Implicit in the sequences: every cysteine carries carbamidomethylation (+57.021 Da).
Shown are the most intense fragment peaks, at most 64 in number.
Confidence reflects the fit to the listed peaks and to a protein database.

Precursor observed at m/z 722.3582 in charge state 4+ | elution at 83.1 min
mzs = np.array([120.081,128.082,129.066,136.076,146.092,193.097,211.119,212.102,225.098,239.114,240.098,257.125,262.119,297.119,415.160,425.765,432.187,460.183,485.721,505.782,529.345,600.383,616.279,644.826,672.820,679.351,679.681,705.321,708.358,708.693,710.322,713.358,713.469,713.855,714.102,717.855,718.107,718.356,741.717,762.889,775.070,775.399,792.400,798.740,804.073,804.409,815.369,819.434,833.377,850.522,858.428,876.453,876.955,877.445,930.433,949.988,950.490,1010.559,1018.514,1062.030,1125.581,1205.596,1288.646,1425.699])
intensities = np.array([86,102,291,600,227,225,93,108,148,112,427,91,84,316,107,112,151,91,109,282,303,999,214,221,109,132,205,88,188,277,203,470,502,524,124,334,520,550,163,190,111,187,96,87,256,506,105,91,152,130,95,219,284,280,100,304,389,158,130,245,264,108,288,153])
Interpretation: QQGYSTVSHFNIVHYDCHLAAVRLA 0.99
Elemental formula: C128H192N38O37S
Monoisotopic mass: 2885.4031 Da
Matched intensity: 85%
Backbone bonds with an ion: 18 of 24
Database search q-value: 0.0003
Ion assignments:
600.383: y6
136.076: Y immonium
718.356: precursor-NH3^4 iso1
713.855: y12^2 iso1
718.107: precursor-NH3^4
804.409: y21^3 iso1
713.469: y7
713.358: y12^2
240.098: b2-NH3
950.490: y16^2 iso1
717.855: precursor-H2O^4
297.119: b3-NH3
949.988: y16^2
529.345: y5
1288.646: y11
876.955: y15^2 iso1
505.782: y9^2
877.445: y23^3
708.693: y18^3 iso1
1125.581: y10
804.073: y21^3
1062.030: y18^2
644.826: y11^2
876.453: y15^2
616.279: b11-H2O^2
679.681: y17^3 iso1
762.889: y13^2
708.358: y18^3
775.399: y20^3 iso1
1010.559: y9
1425.699: y12
833.377: b8-H2O
225.098: internal-SH
679.351: y17^3
850.522: y8
1018.514: y17^2
239.114: b2-H2O
425.765: y8^2
775.070: y20^3
672.820: b12-H2O^2
485.721: b9-H2O^2
1205.596: y21^2
930.433: b16-NH3^2
858.428: y22^3
460.183: b4-NH3
819.434: y14^2
257.125: b2
120.081: F immonium
262.119: internal-FN

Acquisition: Proteins were digested with trypsin. Instrument: Orbitrap Exploris 480 (fragmentation by HCD).